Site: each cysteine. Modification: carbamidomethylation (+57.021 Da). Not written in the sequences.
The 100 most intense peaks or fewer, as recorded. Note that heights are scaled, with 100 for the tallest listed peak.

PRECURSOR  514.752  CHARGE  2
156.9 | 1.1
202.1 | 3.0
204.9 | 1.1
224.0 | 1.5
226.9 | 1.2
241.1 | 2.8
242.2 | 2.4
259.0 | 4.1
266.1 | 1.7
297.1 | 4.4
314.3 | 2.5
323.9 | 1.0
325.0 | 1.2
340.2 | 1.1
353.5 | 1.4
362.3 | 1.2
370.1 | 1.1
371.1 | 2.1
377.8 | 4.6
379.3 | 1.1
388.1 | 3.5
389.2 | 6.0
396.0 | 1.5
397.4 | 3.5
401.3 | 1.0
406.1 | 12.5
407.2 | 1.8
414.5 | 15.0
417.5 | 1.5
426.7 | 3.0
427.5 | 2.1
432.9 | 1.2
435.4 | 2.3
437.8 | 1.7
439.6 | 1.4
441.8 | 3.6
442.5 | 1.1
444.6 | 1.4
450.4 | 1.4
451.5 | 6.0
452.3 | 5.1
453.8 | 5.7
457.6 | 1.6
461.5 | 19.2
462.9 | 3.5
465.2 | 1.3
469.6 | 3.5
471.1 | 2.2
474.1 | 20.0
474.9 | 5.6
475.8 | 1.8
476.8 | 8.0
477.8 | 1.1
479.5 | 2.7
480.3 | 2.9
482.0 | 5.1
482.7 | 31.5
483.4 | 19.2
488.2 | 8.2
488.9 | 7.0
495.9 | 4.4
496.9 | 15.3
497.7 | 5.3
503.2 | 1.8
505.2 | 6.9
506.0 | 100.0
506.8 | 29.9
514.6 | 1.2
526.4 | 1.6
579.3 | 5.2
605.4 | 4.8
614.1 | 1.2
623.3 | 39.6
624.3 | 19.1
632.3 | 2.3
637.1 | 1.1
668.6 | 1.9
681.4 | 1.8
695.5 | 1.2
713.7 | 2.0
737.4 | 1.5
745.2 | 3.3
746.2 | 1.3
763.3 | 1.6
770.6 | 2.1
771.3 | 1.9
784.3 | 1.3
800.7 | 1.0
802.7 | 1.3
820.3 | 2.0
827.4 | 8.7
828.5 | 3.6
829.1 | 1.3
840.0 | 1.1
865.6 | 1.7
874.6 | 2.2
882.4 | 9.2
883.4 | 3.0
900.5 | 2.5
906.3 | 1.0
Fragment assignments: {"397.4": "y3 +LHK", "623.3": "y5 +PE", "827.4": "y7 +GM(+15.99)", "414.5": "y7^2", "202.1": "b2 +SN", "259.0": "b3 +G", "406.1": "b4 +M(+15.99)", "632.3": "b6 +PE", "882.4": "b8 +LH", "605.4": "y5-H2O", "241.1": "b3-H2O", "388.1": "b4-H2O", "389.2": "b4-NH3", "506.0": "prec-H2O^2", "407.2": "b4 M+1", "624.3": "y5 M+1", "828.5": "y7 M+1", "883.4": "b8 M+1"}
Sequence: SNGM(+15.99)PELHK
Probability correct: 99%
Also possible: none found
Mods: oxidation on M4
Monoisotopic mass: 1027.4757 Da
Matched intensity: 43%
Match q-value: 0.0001

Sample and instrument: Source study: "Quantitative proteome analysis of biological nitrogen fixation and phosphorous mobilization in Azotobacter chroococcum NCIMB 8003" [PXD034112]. Sample details: organism: Azotobacter chroococcum; strain: NCIMB 8003; material: cells. The peptides result from digestion with trypsin. Fragment spectra were generated by CID and measured on Orbitrap Fusion. Fragments were measured at unit resolution, so match them within 0.5 m/z.